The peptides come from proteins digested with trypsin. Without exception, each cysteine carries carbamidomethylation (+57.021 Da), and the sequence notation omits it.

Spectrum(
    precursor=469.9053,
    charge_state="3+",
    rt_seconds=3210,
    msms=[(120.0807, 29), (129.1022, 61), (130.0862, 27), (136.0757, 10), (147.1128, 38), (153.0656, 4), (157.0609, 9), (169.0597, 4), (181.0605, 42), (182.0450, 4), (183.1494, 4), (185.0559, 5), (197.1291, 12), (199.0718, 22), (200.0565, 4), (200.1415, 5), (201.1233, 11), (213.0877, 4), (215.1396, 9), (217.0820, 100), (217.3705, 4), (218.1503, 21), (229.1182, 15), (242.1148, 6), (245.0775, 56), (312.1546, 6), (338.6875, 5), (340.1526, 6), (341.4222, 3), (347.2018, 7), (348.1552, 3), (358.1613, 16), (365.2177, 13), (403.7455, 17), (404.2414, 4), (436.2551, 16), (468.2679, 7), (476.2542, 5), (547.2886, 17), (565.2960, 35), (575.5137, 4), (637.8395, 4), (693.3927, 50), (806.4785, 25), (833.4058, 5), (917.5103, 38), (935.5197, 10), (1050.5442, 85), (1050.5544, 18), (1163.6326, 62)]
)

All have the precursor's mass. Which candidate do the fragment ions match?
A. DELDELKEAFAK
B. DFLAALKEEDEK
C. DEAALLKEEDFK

A - DELDELKEAFAK. Ion types: b and y; matched: 15 for A, 1 for B and 3 for C.

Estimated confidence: confident
Identified fragments: 120.0807: imm F, 129.1022: y1-H2O, 130.0862: y1-NH3, 147.1128: y1, 200.1415: y2-H2O, 201.1233: y2-NH3, 217.0820: a2, 218.1503: y2, 229.1182: int LD, 245.0775: b2, 338.6875: y6-NH3++, 340.1526: b3-H2O, 347.2018: y6++, 348.1552: int EAF, 358.1613: b3, 365.2177: y3, 403.7455: y7++, 436.2551: y4, 468.2679: y8++, 476.2542: int KEAF, 547.2886: y5-H2O, 565.2960: y5, 637.8395: y11-H2O++, 693.3927: y6, 806.4785: y7, 917.5103: y8-H2O, 935.5197: y8, 1050.5442: y9, 1163.6326: y10